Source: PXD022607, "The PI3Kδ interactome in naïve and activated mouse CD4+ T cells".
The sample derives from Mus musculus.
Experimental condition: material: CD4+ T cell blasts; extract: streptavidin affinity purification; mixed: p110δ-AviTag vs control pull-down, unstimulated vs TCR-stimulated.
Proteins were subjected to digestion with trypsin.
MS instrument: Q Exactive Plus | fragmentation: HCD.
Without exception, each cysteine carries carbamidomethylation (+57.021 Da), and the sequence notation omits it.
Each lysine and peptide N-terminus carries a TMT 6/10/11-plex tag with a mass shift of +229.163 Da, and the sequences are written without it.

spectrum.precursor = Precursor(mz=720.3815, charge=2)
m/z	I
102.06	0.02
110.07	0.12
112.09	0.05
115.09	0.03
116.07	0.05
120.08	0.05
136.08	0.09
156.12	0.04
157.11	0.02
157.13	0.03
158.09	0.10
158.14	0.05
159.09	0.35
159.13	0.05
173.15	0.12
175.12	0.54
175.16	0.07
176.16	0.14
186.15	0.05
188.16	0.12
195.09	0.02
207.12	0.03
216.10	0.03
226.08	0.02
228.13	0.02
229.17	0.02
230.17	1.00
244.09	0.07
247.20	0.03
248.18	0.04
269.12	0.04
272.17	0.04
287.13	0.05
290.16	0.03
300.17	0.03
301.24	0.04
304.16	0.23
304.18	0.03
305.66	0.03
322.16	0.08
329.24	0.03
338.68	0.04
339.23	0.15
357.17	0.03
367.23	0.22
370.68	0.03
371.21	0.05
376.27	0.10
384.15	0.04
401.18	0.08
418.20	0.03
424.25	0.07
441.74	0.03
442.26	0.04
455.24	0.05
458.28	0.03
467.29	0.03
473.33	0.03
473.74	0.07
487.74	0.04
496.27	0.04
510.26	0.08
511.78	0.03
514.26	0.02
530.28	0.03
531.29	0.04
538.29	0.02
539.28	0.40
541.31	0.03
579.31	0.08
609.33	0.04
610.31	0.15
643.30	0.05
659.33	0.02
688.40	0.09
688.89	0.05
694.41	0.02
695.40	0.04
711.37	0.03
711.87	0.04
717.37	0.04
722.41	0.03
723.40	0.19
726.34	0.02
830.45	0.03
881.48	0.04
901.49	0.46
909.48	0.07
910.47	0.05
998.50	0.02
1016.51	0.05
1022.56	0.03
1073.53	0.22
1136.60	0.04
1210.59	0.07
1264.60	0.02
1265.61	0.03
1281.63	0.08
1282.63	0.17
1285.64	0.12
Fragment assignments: 175.12 -> y1, 304.16 -> y2, 418.20 -> y3, 531.29 -> y4, 717.37 -> y5, 830.45 -> y6, 901.49 -> y7, 1016.51 -> y8, 1073.53 -> y9, 367.23 -> b1, 424.25 -> b2, 539.28 -> b3, 610.31 -> b4, 723.40 -> b5, 909.48 -> b6, 455.24 -> b6^2+, 1022.56 -> b7, 511.78 -> b7^2+, 1136.60 -> b8, 157.11 -> y1-H2O, 158.09 -> y1-NH3, 287.13 -> y2-NH3, 401.18 -> y3-NH3, 514.26 -> y4-NH3, 998.50 -> y8-H2O, 339.23 -> a1, 695.40 -> a5, 881.48 -> a6, 711.37 -> p-H2O^2+, 711.87 -> p-NH3^2+, 216.10 -> internal-NE-CO, 226.08 -> internal-NE-H2O, 228.13 -> internal-LN, 244.09 -> internal-NE, 272.17 -> internal-LW-CO, 300.17 -> internal-LW, 357.17 -> internal-LNE, 371.21 -> internal-ALW, 102.06 -> imm. E, 110.07 -> imm. H, 112.09 -> imm. R-NH3, 159.09 -> imm. W, 230.17 -> intact tag
Best match: HGN(deam)ALWLNER, confident
Modifications: deamidation on N3
Chemical formula: C61[13C]4H99N18[15N]O18
Intensity explained: 64%
Bonds covered: 9 of 9
Stretches of unproven order: none